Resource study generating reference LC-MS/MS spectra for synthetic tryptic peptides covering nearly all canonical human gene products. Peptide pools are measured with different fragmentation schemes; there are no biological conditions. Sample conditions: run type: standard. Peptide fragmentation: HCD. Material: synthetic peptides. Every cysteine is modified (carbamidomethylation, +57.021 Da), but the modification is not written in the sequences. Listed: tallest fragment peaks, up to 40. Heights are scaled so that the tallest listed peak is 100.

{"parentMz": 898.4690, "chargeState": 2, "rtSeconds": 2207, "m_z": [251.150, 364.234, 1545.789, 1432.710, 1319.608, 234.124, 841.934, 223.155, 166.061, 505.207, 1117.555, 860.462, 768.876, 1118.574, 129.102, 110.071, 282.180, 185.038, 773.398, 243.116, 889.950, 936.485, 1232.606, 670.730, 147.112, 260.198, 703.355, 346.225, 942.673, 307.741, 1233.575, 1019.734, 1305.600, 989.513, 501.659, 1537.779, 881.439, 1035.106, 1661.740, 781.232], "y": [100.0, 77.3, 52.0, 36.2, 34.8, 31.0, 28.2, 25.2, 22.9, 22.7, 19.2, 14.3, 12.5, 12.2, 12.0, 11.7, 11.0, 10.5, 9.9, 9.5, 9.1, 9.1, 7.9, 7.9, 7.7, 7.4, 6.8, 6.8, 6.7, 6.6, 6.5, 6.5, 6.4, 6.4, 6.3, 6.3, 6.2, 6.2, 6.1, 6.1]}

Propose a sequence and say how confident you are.
IHLLSDQEWREELK
Reliability: 99%

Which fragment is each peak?
110.071 is Imm-H, 129.102 is y1-H2O, 147.112 is y1, 223.155 is a2, 251.150 is b2, 260.198 is y2, 346.225 is b3-H2O, 364.234 is b3, 768.876 is b12++, 773.398 is y12++, 841.934 is y13++, 860.462 is y6, 889.950 is precursor-NH3++, 936.485 is b8, 989.513 is y7, 1117.555 is y8, 1232.606 is y9, 1319.608 is y10, 1432.710 is y11, 1545.789 is y12

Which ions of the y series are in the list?
y1, y2, y6, y7, y8, y9, y10, y11, y12 and y13.

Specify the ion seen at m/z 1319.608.
m/z 1319.608 is identified as y10, representing the last 10 residues (SDQEWREELK), charge 1+.